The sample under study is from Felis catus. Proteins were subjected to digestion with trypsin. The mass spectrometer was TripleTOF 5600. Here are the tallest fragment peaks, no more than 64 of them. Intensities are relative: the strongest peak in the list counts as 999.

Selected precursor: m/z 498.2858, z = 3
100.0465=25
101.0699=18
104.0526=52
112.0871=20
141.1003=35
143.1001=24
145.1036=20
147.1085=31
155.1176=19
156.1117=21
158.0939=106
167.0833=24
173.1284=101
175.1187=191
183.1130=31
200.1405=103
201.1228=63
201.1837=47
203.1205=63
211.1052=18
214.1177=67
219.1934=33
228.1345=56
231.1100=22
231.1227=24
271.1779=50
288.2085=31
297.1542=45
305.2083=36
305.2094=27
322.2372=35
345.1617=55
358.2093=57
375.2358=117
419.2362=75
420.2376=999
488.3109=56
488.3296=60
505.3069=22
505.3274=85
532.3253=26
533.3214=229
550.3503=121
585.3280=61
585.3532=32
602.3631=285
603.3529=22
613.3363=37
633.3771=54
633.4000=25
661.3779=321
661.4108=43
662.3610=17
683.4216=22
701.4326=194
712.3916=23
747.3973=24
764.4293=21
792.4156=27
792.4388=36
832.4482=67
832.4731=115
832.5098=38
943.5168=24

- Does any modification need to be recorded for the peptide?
  Yes. To report: an iTRAQ 8-plex tag on the N-terminus.

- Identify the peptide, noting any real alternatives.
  {"[iTRAQ8plex]-DLQMVNISLR": "99%"}

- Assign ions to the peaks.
  101.0699: immonium Q, 104.0526: immonium M, 112.0871: immonium R-17, 158.0939: y1-17, 173.1284: int. IS-28, 175.1187: y1, 183.1130: int. IS-18, 200.1405: int. NI-28, 201.1228: int. IS, 214.1177: int. VN, 228.1345: int. NI, 271.1779: y2-17, 288.2085: y2, 305.2094: intact tag, 358.2093: y3-17, 375.2358: y3, 420.2376: b1, 488.3109: y4, 505.3274: a2, 533.3214: b2, 585.3280: y5-17, 602.3631: y5, 633.3771: a3, 661.3779: b3, 683.4216: y6-18, 701.4326: y6, 764.4293: a4, 792.4156: b4, 832.4731: y7, 943.5168: y8-17

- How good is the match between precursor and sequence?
  Error -2.0 ppm vs. calculated m/z 498.2868.

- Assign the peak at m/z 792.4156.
  m/z 792.4156 is due to b4, that is, the first 4 residues (DLQM), charge 1+.

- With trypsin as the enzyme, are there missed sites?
  None were missed.